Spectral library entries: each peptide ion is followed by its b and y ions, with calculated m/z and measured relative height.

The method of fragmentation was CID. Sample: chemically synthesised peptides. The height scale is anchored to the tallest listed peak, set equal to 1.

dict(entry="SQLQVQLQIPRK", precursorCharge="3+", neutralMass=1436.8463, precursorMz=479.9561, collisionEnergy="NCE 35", msms=[(147.113,0.001,"y1"),(216.098,0.233,"b2"),(257.179,0.004,"y4++"),(321.208,0.006,"y5++"),(329.182,0.064,"b3"),(377.750,0.011,"y6++"),(400.267,0.017,"y3"),(441.780,0.049,"y7++"),(457.241,0.030,"b4"),(491.314,0.128,"y8++"),(513.351,0.010,"y4"),(555.343,0.383,"y9++"),(556.309,0.061,"b5"),(611.885,1.000,"y10++"),(641.409,0.009,"y5"),(646.378,0.002,"b11++"),(684.367,0.004,"b6"),(754.493,0.007,"y6"),(797.452,0.001,"b7"),(882.552,0.002,"y7"),(925.510,0.002,"b8"),(981.620,0.003,"y8")])

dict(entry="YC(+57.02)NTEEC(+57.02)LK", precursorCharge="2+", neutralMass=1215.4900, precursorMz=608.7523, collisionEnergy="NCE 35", msms=[(260.197,0.016,"y2"),(275.139,0.011,"y4++"),(324.101,0.363,"b2"),(390.184,0.001,"y6++"),(420.228,0.092,"y3"),(438.144,0.045,"b3"),(447.205,0.001,"y7++"),(527.221,0.146,"y8++"),(539.192,0.044,"b4"),(549.270,0.180,"y4"),(668.234,0.034,"b5"),(678.313,0.160,"y5"),(779.360,0.245,"y6"),(797.277,0.019,"b6"),(893.403,1.000,"y7"),(957.308,0.008,"b7"),(1053.434,0.100,"y8"),(1070.392,0.035,"b8")])

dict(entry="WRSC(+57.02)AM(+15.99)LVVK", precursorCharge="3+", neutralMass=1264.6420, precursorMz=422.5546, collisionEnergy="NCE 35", msms=[(147.113,0.238,"y1"),(172.097,0.004,"b2++"),(173.128,0.033,"y3++"),(215.614,0.039,"b3++"),(229.670,0.058,"y4++"),(246.181,0.215,"y2"),(295.629,0.105,"b4++"),(303.188,0.122,"y5++"),(331.147,0.289,"b5++"),(338.707,0.080,"y6++"),(343.188,0.190,"b2"),(345.250,0.305,"y3"),(404.665,0.602,"b6++"),(418.722,0.022,"y7++"),(430.220,0.058,"b3"),(458.334,0.728,"y4"),(461.207,0.232,"b7++"),(462.238,0.332,"y8++"),(510.741,0.443,"b8++"),(540.289,1.000,"y9++"),(560.276,0.284,"b9++"),(590.250,0.089,"b4"),(605.369,0.426,"y5"),(661.287,0.125,"b5"),(676.406,0.160,"y6"),(808.323,0.058,"b6"),(836.437,0.011,"y7"),(921.407,0.033,"b7"),(923.469,0.014,"y8"),(1020.475,0.032,"b8")])

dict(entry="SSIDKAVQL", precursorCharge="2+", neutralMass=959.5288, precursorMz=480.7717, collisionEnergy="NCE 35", msms=[(175.071,0.067,"b2"),(260.160,0.195,"y2"),(288.155,0.036,"b3"),(337.198,0.015,"y6++"),(351.195,0.017,"b7++"),(359.229,0.070,"y3"),(393.740,0.146,"y7++"),(403.182,0.051,"b4"),(415.224,1.000,"b8++"),(430.266,0.038,"y4"),(437.256,0.032,"y8++"),(531.277,0.056,"b5"),(558.361,0.023,"y5"),(602.314,0.044,"b6"),(673.388,0.199,"y6"),(701.383,0.448,"b7"),(786.472,0.166,"y7"),(829.441,0.309,"b8"),(873.504,0.006,"y8")])

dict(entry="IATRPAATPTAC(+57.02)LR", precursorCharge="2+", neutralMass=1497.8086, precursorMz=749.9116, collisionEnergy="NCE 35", msms=[(286.176,0.012,"b3"),(288.203,0.014,"y2"),(341.206,0.017,"b7++"),(391.730,0.005,"b8++"),(440.256,0.005,"b9++"),(442.277,0.207,"b4"),(445.232,0.012,"y8++"),(448.234,0.020,"y3"),(480.750,0.012,"y9++"),(490.780,0.013,"b10++"),(519.271,0.025,"y4"),(526.298,0.013,"b11++"),(529.277,0.040,"y10++"),(539.330,0.011,"b5"),(606.314,0.024,"b12++"),(607.327,0.034,"y11++"),(610.367,0.027,"b6"),(620.318,0.020,"y5"),(657.851,0.062,"y12++"),(662.856,0.013,"b13++"),(681.404,0.060,"b7"),(693.370,0.033,"y13++"),(717.371,0.435,"y6"),(782.452,0.133,"b8"),(818.419,0.089,"y7"),(879.505,0.005,"b9"),(889.456,0.071,"y8"),(960.493,0.044,"y9"),(980.552,0.054,"b10"),(1051.589,0.108,"b11"),(1057.546,1.000,"y10"),(1211.620,0.059,"b12"),(1213.647,0.002,"y11"),(1314.695,0.001,"y12"),(1324.704,0.088,"b13")])

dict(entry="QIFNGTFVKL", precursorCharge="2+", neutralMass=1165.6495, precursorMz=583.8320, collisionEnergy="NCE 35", msms=[(242.150,0.186,"b2"),(260.197,1.000,"y2"),(304.194,0.001,"y5++"),(332.705,0.009,"y6++"),(359.265,0.164,"y3"),(389.218,0.069,"b3"),(463.261,0.322,"y8++"),(503.261,0.081,"b4"),(506.334,0.379,"y4"),(518.285,0.388,"b9++"),(560.283,0.060,"b5"),(607.381,0.082,"y5"),(661.330,0.024,"b6"),(664.403,0.354,"y6"),(778.446,0.354,"y7"),(808.399,0.033,"b7"),(907.467,0.420,"b8"),(925.514,0.783,"y8"),(1035.562,0.028,"b9"),(1038.598,0.008,"y9")])

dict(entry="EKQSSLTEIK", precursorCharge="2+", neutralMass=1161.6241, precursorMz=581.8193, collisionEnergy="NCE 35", msms=[(258.145,0.065,"b2"),(260.197,0.346,"y2"),(280.637,0.001,"b5++"),(302.189,0.002,"y5++"),(337.179,0.002,"b6++"),(386.203,0.191,"b3"),(389.221,0.067,"y7++"),(389.239,0.067,"y3"),(453.251,0.036,"y8++"),(473.235,0.062,"b4"),(490.287,0.236,"y4"),(508.767,0.036,"b9++"),(517.298,0.362,"y9++"),(560.267,0.028,"b5"),(603.371,0.157,"y5"),(673.352,0.021,"b6"),(690.403,0.277,"y6"),(774.399,0.027,"b7"),(777.435,0.878,"y7"),(903.442,0.214,"b8"),(905.494,1.000,"y8"),(1016.526,0.116,"b9"),(1033.589,0.006,"y9")])

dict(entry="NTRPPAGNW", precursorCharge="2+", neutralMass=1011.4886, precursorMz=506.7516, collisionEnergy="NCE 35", msms=[(205.097,0.267,"y1"),(216.098,0.136,"b2"),(235.130,0.001,"b4++"),(319.140,0.082,"y2"),(319.174,0.082,"b6++"),(347.685,0.001,"b7++"),(372.199,0.915,"b3"),(376.162,0.085,"y3"),(399.206,0.022,"y7++"),(404.707,0.140,"b8++"),(447.199,0.015,"y4"),(449.730,0.073,"y8++"),(469.252,0.025,"b4"),(544.251,0.017,"y5"),(566.305,0.017,"b5"),(637.342,0.159,"b6"),(641.304,1.000,"y6"),(694.363,0.112,"b7"),(797.405,0.476,"y7"),(808.406,0.484,"b8"),(898.453,0.015,"y8")])

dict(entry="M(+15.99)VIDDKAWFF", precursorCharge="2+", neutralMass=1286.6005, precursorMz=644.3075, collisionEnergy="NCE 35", msms=[(247.111,0.165,"b2"),(313.155,0.474,"y2"),(359.676,0.027,"b6++"),(360.195,0.317,"b3"),(395.194,0.002,"b7++"),(464.714,0.001,"y7++"),(475.222,0.075,"b4"),(499.234,0.060,"y3"),(521.256,0.016,"y8++"),(561.768,0.800,"b9++"),(570.271,0.029,"y4"),(590.249,0.117,"b5"),(698.366,0.057,"y5"),(718.344,0.058,"b6"),(789.381,0.172,"b7"),(813.393,0.105,"y6"),(928.420,0.533,"y7"),(975.460,1.000,"b8"),(1041.504,0.674,"y8"),(1122.529,0.309,"b9"),(1140.572,0.022,"y9")])